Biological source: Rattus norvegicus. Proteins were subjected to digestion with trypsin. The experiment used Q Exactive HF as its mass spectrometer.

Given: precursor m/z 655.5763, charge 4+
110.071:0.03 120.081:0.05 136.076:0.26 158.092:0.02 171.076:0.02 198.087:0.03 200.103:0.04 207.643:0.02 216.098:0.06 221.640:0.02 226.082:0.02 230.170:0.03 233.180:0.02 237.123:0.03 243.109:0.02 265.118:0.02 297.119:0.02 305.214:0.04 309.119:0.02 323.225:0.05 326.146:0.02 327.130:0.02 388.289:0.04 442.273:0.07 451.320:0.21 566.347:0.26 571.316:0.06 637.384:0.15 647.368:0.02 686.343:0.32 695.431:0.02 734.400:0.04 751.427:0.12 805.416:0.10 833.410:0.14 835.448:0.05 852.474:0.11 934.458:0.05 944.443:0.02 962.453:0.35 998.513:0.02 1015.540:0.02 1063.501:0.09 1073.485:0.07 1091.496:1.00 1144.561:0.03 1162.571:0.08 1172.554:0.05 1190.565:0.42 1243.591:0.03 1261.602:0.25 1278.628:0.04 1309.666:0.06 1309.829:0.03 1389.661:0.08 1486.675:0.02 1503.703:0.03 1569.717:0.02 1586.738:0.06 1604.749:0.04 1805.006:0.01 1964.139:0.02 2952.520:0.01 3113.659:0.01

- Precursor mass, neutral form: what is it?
  The m/z less the proton mass (1.00728), all multiplied by 4, is 2618.276 Da.

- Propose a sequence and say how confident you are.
  (+304.21)-HEDFEEVAQNTYTNADK(+304.21) [almost certain]

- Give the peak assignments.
  451.32 y1
566.35 y2
637.38 y3
751.43 y4
852.47 y5
1015.54 y6
442.27 b1
221.64 b1 2+
571.32 b2
686.34 b3
833.41 b4
962.45 b5
1091.50 b6
1190.57 b7
1261.60 b8
1389.66 b9
1503.70 b10
1604.75 b11
734.40 y4-NH3
835.45 y5-NH3
998.51 y6-NH3
944.44 b5-H2O
1073.49 b6-H2O
1172.55 b7-H2O
1243.59 b8-H2O
1486.68 b10-NH3
1586.74 b11-H2O
805.42 a4
934.46 a5
1063.50 a6
1162.57 a7
198.09 internal NT-H2O
200.10 internal AQ
216.10 internal NT
237.12 internal TY-CO
243.11 internal QN
265.12 internal TY
110.07 H immonium
120.08 F immonium
136.08 Y immonium
305.21 tag ion

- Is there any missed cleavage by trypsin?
  Missed cleavages: none.

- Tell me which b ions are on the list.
  b1, b2, b3, b4, b5, b6, b7, b8, b9, b10 and b11.

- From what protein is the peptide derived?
  Triple functional domain protein (Trio, F1M0Z1), residues 610 to 626.